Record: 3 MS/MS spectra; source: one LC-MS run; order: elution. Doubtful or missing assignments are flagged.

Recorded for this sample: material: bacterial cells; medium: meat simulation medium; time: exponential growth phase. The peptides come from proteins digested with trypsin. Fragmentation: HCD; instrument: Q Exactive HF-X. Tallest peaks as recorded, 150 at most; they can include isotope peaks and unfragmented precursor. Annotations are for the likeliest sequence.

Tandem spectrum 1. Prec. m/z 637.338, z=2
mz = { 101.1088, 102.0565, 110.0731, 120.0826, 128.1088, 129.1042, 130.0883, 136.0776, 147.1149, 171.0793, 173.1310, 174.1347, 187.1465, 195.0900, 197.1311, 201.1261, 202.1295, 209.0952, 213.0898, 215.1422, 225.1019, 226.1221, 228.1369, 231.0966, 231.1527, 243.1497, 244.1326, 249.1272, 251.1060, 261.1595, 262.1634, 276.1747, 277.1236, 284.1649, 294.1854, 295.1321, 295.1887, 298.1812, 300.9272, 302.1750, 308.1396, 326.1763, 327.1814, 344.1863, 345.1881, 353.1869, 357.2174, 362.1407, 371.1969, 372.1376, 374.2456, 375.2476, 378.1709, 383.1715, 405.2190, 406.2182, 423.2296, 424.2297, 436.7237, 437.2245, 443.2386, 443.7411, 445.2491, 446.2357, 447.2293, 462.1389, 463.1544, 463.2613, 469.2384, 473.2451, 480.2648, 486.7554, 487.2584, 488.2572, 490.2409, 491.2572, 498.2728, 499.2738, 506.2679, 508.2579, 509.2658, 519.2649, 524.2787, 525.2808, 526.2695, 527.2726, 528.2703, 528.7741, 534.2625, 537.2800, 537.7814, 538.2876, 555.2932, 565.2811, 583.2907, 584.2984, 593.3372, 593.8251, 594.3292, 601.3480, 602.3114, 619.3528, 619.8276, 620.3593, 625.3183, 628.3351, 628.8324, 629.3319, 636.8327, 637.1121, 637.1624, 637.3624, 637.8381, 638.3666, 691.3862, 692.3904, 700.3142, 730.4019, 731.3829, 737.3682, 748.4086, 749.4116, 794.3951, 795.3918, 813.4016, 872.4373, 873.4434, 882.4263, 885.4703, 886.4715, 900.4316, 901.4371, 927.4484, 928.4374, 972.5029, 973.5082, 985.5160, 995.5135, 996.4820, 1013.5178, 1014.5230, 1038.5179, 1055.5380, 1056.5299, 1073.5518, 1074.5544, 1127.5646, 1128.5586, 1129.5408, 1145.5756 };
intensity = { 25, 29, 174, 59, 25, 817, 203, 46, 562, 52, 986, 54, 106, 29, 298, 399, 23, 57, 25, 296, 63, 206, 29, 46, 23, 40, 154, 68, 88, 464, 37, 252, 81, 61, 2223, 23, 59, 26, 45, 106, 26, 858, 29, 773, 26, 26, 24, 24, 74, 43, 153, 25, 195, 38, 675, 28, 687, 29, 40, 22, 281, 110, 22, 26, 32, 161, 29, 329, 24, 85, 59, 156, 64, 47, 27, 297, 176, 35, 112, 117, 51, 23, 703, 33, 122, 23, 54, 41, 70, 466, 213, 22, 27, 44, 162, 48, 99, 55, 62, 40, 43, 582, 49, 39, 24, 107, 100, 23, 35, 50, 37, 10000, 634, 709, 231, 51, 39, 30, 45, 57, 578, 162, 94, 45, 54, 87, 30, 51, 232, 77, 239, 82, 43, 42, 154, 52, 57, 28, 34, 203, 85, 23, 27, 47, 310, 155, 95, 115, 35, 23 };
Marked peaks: 101.1088 (imm. K) | 110.0731 (imm. H) | 129.1042 (y1-H2O) | 130.0883 (y1-NH3) | 136.0776 (imm. Y) | 147.1149 (y1) | 173.1310 (a2) | 174.1347 (a2+i) | 201.1261 (b2) | 202.1295 (b2+i) | 243.1497 (y2-H2O) | 244.1326 (y2-NH3) | 261.1595 (y2) | 262.1634 (y2+i) | 284.1649 (b3-H2O) | 302.1750 (b3) | 357.2174 (y3-NH3) | 371.1969 (b4-H2O) | 374.2456 (y3) | 375.2476 (y3+i) | 383.1715 (internal TSHG) | 443.2386 (y8^2) | 443.7411 (y8^2+i) | 486.7554 (y9^2) | 487.2584 (y9^2+i) | 498.2728 (a5) | 499.2738 (a5+i) | 508.2579 (b5-H2O) | 509.2658 (b5-H2O+i) | 526.2695 (b5) | 527.2726 (b5+i) | 528.2703 (y10-H2O^2) | 528.7741 (y10-H2O^2+i) | 537.2800 (y10^2) | 537.7814 (y10^2+i) | 538.2876 (y10^2+2i) | 555.2932 (a6) | 565.2811 (b6-H2O) | 583.2907 (b6) | 584.2984 (b6+i) | 593.8251 (y11^2) | 594.3292 (y5) | 628.3351 (precursor-H2O^2) | 628.8324 (precursor-H2O^2+i) | 629.3319 (precursor-H2O^2+2i) | 691.3862 (y6) | 692.3904 (y6+i) | 731.3829 (y7-NH3) | 737.3682 (b8) | 748.4086 (y7) | 749.4116 (y7+i) | 872.4373 (a9) | 873.4434 (a9+i) | 882.4263 (b9-H2O) | 885.4703 (y8) | 886.4715 (y8+i) | 900.4316 (b9) | 901.4371 (b9+i) | 972.5029 (y9) | 973.5082 (y9+i) | 995.5135 (b10-H2O) | 1013.5178 (b10) | 1014.5230 (b10+i) | 1055.5380 (y10-H2O) | 1056.5299 (y10-NH3) | 1073.5518 (y10) | 1074.5544 (y10+i) | 1127.5646 (b11) | 1128.5586 (b11+i)
Proposed peptide: SITSHGPGYLNK, firm, 99%
Elemental formula: C56H88N16O18; Precursor neutral mass: 1272.661 Da

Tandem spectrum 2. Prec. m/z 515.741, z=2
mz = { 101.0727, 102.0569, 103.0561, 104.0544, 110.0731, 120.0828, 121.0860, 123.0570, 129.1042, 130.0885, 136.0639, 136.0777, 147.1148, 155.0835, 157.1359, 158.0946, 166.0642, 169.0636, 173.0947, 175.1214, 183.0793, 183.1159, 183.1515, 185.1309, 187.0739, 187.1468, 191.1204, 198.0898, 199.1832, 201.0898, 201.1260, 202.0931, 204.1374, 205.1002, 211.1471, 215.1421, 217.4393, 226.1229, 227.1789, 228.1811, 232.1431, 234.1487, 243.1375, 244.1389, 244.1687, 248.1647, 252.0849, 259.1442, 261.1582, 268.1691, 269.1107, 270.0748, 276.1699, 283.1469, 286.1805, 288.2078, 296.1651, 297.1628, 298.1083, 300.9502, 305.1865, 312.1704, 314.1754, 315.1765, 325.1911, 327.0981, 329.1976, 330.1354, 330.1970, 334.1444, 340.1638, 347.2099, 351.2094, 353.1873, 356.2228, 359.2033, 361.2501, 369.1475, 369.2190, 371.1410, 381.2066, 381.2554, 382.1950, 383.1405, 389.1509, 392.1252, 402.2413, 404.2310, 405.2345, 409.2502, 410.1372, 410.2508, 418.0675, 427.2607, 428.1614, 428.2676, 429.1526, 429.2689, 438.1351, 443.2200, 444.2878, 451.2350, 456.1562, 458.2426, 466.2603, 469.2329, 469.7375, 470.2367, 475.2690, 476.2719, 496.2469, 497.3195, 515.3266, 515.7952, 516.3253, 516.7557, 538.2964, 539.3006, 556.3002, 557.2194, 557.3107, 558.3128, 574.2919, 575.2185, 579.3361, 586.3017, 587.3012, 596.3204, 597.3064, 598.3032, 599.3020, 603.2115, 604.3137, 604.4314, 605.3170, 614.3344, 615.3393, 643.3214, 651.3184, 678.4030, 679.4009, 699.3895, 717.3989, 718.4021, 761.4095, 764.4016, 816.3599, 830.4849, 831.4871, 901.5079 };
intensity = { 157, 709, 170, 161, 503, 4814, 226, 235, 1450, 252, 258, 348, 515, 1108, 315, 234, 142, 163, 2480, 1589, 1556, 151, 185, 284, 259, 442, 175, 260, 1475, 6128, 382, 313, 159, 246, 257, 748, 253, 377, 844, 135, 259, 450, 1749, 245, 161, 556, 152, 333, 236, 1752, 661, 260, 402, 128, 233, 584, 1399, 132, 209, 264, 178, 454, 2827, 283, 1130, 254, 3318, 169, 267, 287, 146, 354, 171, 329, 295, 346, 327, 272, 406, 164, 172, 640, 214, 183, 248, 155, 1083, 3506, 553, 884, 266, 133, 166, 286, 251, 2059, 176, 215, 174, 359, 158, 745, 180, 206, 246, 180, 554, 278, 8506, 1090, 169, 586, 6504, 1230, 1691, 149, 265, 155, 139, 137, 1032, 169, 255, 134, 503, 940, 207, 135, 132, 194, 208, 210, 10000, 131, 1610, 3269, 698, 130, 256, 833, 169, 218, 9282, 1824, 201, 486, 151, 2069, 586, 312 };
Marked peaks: 102.0569 (imm. E) | 120.0828 (imm. F) | 121.0860 (imm. F+i) | 158.0946 (y1-NH3) | 175.1214 (y1) | 232.1431 (y2) | 270.0748 (b3) | 312.1704 (y3-NH3) | 329.1976 (y3) | 381.2066 (y7^2) | 428.2676 (y4) | 429.2689 (y4+i) | 456.1562 (b5-H2O) | 557.3107 (y5) | 558.3128 (y5+i) | 575.2185 (a6) | 596.3204 (y6-H2O) | 597.3064 (y6-NH3) | 603.2115 (b6) | 614.3344 (y6) | 615.3393 (y6+i) | 761.4095 (y7)
Proposed peptide: D[Dehydrated]GDFGEVPGR, tentative, 45%; DGD[Dehydrated]FGEVPGR, tentative, 40%
Same sequence; the site is what is uncertain.
Precursor neutral mass: 1029.467 Da

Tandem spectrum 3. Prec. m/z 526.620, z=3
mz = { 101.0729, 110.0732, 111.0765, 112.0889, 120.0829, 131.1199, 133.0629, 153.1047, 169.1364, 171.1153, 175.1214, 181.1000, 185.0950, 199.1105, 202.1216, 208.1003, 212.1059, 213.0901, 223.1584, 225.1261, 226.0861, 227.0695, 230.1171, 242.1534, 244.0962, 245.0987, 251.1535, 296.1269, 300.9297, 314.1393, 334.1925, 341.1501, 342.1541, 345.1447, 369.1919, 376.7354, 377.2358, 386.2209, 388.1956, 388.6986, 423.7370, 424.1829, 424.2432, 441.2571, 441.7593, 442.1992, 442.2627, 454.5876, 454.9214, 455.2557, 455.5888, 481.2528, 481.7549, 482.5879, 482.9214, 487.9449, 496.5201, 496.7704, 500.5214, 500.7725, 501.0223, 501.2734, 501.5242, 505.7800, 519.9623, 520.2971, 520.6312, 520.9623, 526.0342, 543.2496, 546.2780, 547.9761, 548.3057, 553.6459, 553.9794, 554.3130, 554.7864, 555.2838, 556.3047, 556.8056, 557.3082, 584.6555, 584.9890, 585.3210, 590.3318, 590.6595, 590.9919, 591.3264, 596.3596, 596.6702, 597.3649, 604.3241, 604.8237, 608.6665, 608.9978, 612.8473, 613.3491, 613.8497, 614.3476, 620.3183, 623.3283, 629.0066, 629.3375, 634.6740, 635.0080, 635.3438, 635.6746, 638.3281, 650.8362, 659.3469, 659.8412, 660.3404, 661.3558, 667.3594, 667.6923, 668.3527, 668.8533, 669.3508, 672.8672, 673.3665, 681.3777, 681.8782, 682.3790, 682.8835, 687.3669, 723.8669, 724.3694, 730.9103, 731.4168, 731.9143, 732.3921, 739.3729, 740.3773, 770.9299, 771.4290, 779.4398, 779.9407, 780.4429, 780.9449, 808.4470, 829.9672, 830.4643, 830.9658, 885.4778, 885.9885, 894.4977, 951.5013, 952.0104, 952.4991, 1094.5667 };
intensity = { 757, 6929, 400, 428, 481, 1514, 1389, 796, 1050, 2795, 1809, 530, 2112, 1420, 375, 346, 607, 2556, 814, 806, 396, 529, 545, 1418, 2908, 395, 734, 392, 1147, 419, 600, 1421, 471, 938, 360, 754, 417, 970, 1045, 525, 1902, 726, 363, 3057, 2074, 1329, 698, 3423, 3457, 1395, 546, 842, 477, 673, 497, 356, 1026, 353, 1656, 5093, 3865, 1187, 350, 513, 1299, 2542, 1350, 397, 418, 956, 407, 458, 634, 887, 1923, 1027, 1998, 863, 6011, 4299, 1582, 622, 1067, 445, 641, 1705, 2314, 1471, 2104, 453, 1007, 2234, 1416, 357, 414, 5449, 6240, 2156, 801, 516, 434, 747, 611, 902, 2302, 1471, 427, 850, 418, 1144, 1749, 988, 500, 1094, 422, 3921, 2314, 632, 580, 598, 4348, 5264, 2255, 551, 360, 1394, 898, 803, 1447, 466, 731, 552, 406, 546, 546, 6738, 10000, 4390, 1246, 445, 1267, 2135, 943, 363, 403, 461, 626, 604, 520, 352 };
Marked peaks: 101.0729 (imm. Q) | 112.0889 (imm. R-NH3) | 120.0829 (imm. F) | 175.1214 (y1) | 225.1261 (b2-NH3) | 242.1534 (b2) | 423.7370 (y8^2) | 481.2528 (y9^2) | 481.7549 (y9^2+i) | 546.2780 (y10-NH3^2) | 554.7864 (y10^2) | 555.2838 (y10^2+i) | 604.3241 (y11^2) | 604.8237 (y11^2+i) | 659.3469 (y12-H2O^2) | 659.8412 (y12-NH3^2) | 660.3404 (y12-NH3^2+i) | 668.3527 (y12^2) | 668.8533 (y12^2+i) | 669.3508 (y12^2+2i) | 687.3669 (y6-NH3) | 723.8669 (y13-NH3^2) | 724.3694 (y13-NH3^2+i)
Proposed peptide: LQQVFDAASATNRR isolated at M+1, good, 90%
Elemental formula: C66H109N23O22; Precursor neutral mass: 1576.838 Da (M+1 peak)